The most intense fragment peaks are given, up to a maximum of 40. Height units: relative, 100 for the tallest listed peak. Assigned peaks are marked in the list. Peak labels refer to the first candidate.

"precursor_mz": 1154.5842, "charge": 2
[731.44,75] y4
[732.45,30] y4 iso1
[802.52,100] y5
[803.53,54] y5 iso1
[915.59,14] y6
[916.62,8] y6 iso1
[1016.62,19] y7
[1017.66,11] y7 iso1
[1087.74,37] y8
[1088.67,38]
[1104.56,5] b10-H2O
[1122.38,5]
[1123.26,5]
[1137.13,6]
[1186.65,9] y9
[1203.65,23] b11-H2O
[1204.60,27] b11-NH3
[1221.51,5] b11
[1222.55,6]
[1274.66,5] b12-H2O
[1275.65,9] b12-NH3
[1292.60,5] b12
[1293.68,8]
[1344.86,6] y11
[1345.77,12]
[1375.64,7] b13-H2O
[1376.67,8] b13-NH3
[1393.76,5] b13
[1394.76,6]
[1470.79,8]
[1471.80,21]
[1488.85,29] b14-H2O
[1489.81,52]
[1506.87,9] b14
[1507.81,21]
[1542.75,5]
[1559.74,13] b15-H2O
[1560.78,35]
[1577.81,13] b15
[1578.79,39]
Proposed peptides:
#1 DDC[+57.0215]LLFEAGTVATLAPEEK[+229.1629]	good
PTMs: carbamidomethylation on C3 and a TMT 6/10/11-plex tag on K19
Molecular formula: C98[13C]4H163N22[15N]O35S
Error: +1.4 ppm
Share of listed intensity explained: 66%
From protein: Synaptojanin-2 (SYNJ2, O15056)
Protein positions: 29-47
Taxon: Homo sapiens
Observed mass: 2307.154 Da
Residues whose order the peaks leave open: D1-A8, G9-T10, P16-K19

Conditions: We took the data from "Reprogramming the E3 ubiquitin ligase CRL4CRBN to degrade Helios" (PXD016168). The sample under study is from Homo sapiens. Experimental condition: run type: fraction series; strain: Jurkat; material: cells; health: T-cell acute lymphoblastic leukemia cell line; time: 4 hours; tmt channels: vehicle (DMSO) x3, ALV1 1 µM, ALV2 1 µM; fraction: 24. Digestion protease: trypsin. MS/MS on Orbitrap Fusion Lumos, fragmentation by CID. Expect fragment mass errors of up to 0.5 m/z.